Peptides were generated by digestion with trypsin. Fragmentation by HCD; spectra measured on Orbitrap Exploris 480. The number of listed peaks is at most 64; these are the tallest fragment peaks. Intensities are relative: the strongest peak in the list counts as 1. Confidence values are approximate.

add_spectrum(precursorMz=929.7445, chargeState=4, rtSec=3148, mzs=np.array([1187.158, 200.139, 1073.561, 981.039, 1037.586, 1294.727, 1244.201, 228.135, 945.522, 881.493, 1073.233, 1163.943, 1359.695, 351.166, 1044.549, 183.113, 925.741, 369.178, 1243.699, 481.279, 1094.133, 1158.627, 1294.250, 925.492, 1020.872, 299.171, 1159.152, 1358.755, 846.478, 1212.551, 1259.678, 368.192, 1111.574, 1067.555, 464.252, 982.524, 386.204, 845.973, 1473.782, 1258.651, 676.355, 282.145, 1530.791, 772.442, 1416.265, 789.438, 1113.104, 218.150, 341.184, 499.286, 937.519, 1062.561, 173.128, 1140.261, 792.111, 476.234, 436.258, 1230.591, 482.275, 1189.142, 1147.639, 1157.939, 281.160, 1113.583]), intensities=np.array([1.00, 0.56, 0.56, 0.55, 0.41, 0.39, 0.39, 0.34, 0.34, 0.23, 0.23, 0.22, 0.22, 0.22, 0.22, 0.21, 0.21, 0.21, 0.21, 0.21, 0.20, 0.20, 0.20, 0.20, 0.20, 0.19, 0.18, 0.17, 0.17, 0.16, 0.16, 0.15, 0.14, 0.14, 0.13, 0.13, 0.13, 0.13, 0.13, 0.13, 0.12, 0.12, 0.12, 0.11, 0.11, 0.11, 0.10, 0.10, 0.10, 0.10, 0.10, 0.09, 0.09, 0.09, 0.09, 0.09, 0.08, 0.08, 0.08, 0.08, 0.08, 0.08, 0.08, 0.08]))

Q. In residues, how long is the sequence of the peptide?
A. Length: 36 residues.

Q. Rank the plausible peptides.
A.
1. QVASISANNDETIGELIAQAFGKVGKEGVITVEEAK (0.99)

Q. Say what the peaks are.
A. y23++ (1187.158), a2+ (200.139), y31+++ isotope (1073.561), y19++ (981.039), y20++ (1037.586), y24++ isotope (1244.201), b2+ (228.135), y9+ (945.522), y17++ (881.493), y31+++ (1073.233), precursor-NH3++++ isotope (925.741), b4-NH3+ (369.178), y24++ (1243.699), b5-H2O+ (481.279), y21++ (1094.133), precursor-NH3++++ (925.492), b3+ (299.171), y13+ (1358.755), y16++ isotope (846.478), b12-H2O+ (1212.551), y12+ (1259.678), b4-H2O+ (368.192), y28+++ (982.524), b4+ (386.204), y16++ (845.973), y6+ (676.355), b3-NH3+ (282.145), y15++ (772.442), y27++ (1416.265), y7+ (789.438), y2+ (218.150), b5+ (499.286), y4+ (476.234), b3-H2O+ (281.160)

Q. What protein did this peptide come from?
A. Chaperonin GroEL (groEL, F0RCC5, Cellulophaga lytica), residues 146 to 181.

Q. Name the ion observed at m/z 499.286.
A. m/z 499.286 is b5+: the first 5 residues (QVASI), charge 1+.

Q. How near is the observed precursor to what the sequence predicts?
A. Calc. m/z 929.7402, error +4.7 ppm.